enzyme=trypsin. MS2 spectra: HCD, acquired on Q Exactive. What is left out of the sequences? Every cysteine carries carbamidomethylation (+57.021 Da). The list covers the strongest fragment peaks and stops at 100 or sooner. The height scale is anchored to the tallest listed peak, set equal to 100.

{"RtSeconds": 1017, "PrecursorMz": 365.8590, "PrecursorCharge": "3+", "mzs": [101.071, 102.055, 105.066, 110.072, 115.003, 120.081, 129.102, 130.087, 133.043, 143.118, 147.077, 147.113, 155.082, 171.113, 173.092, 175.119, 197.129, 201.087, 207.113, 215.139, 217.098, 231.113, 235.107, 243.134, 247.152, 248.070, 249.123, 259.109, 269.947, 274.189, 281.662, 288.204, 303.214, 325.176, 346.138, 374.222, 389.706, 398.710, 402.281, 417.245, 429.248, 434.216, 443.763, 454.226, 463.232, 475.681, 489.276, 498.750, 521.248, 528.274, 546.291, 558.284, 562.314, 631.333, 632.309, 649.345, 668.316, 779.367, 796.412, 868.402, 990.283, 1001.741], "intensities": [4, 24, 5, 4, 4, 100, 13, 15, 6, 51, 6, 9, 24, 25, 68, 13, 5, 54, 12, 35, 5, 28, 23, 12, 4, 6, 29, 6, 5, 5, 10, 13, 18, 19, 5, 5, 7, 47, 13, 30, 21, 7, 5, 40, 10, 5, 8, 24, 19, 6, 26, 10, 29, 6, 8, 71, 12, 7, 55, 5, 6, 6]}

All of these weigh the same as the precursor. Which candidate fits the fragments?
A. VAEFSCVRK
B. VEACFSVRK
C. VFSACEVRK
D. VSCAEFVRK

Selected: A, VAEFSCVRK. Matched b and y fragment ions: 12 for A, 6 for B, 4 for C and 4 for D.

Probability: 99%
Peaks accounted for:
mz,ion
102.055,Imm-E
120.081,Imm-F
129.102,y1-H2O
130.087,y1-NH3
133.043,Imm-C(cam)
143.118,a2
147.113,y1
171.113,b2
173.092,int AE-CO
201.087,int AE
207.113,int FS-CO
217.098,int FS-H2O
235.107,int FS
248.070,int SC
281.662,y4 2+
303.214,y2
325.176,y5 2+
389.706,y6-H2O 2+
398.710,y6 2+
402.281,y3
454.226,y7-H2O 2+
463.232,y7 2+
498.750,y8 2+
562.314,y4
631.333,y5-H2O
649.345,y5
796.412,y6